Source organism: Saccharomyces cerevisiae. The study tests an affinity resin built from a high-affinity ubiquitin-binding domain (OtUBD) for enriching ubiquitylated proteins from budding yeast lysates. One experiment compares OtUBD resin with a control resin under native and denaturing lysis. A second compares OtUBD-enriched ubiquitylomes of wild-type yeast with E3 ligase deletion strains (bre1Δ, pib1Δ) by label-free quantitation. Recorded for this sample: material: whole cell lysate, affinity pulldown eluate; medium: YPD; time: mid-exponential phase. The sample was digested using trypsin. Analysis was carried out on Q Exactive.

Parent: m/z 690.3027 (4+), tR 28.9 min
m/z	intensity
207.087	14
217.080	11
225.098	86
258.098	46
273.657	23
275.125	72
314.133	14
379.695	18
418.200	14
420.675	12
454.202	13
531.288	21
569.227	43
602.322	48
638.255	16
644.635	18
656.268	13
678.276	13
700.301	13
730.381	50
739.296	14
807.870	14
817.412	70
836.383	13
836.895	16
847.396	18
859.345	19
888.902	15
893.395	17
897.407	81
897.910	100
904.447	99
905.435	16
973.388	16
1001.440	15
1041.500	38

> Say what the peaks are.
418.200 y3
531.288 y4
602.322 y5
730.381 y6
817.412 y7
904.447 y8
1041.500 y9
700.301 y12(2+)
807.870 y14(2+)
836.383 y15(2+)
893.395 y16(2+)
1001.440 y18(2+)
225.098 b2
454.202 b4
569.227 b5
656.268 b6
973.388 b9
859.345 b16(2+)
207.087 b2-H2O
638.255 b6-H2O
739.296 b7-H2O
420.675 b8-H2O(2+)
217.080 internal TD

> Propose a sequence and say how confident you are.
HSTQDSTTDNGSKENDHSSQAINER
ID confidence: 99%

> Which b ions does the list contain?
b2, b4, b5, b6, b9 and b16.